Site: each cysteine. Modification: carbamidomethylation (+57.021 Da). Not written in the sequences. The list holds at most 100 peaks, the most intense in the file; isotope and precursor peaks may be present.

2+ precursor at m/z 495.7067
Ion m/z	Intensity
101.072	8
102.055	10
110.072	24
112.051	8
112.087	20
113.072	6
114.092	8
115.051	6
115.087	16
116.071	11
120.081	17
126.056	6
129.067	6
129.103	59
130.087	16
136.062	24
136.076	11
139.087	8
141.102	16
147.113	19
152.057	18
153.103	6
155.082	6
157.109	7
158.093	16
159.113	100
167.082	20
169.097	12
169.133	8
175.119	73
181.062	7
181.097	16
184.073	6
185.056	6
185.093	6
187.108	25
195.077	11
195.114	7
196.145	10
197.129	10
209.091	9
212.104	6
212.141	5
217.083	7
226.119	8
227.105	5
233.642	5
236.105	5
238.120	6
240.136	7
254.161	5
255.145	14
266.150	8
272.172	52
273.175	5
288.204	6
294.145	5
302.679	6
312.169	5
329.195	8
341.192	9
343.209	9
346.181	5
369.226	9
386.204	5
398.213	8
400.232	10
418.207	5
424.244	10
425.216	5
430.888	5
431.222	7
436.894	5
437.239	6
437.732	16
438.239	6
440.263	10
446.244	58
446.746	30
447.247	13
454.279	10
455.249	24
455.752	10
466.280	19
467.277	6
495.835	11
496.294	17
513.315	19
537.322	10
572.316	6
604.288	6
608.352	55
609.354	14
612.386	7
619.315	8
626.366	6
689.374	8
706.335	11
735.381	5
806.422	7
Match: SVAT(+79.97)LS(+79.97)PR
Conf.: 0.60
Could also be: S(+79.97)VATLS(+79.97)PR, probability 0.40
The fragments leave the site open.
Protein: Uncharacterized protein (NCU07192, Q1K5V2)
Protein positions: 567-574
Taxon: Neurospora crassa
Measured neutral mass: 989.399 Da
Peaks accounted for (top candidate): 175.119: y1; 272.172: y2; 187.108: b2; 157.109: y1-H2O; 158.093: y1-NH3; 254.161: y2-H2O; 255.145: y2-NH3; 341.192: y3-H3PO4; 454.279: y4-H3PO4; 706.335: y6-H3PO4; 169.097: b2-H2O; 240.136: b3-H2O; 159.113: a2; 112.087: immonium R-NH3; 273.175: y2 isotope

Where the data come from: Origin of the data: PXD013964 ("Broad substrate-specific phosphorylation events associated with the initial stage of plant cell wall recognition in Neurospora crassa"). The specimen is from Neurospora crassa. The digestion used trypsin. Tandem mass spectra were obtained on Q Exactive.